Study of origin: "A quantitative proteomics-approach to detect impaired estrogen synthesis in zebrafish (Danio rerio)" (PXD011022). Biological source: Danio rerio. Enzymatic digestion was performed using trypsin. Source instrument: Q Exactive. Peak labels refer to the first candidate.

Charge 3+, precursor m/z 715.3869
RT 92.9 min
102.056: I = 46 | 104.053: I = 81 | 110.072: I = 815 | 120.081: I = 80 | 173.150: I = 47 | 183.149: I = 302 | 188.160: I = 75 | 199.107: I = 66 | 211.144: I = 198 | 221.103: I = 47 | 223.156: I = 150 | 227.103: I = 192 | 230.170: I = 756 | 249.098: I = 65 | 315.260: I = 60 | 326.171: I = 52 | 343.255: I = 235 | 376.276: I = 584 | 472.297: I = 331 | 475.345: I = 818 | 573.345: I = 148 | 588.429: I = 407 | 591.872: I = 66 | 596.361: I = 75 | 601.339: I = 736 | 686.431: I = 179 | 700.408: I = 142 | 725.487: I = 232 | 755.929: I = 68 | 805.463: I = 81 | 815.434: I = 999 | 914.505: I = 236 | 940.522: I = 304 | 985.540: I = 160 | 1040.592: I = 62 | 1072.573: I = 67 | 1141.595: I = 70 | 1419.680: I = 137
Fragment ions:
b5: 815.43
y2: 475.35
H immonium: 110.07
cleaved tag: 230.17
y1: 376.28
y3: 588.43
b2: 472.30
b6: 914.51
b1: 343.26
y4: 725.49
b7: 985.54
b4: 700.41
b11: 1419.68
M immonium: 104.05
b9-H2O: 1141.60
b8: 1072.57
a1: 315.26
E immonium: 102.06
Call: [+229.1629]-LELDDVASSMEHIVK[+229.1629] [90%]
Modifications: a TMT 6/10/11-plex tag on the N-terminus and a TMT 6/10/11-plex tag on K15
Formula: C88[13C]8H160N20[15N]2O30S
Calculated monoisotopic mass: 2143.1601 Da
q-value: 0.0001
Protein: Myosin heavy chain 7-like isoform X1 (myh7l, A0AC58H620)
Position in protein: 1226-1240
Protein's organism: Danio rerio
Neutral mass: 2143.139 Da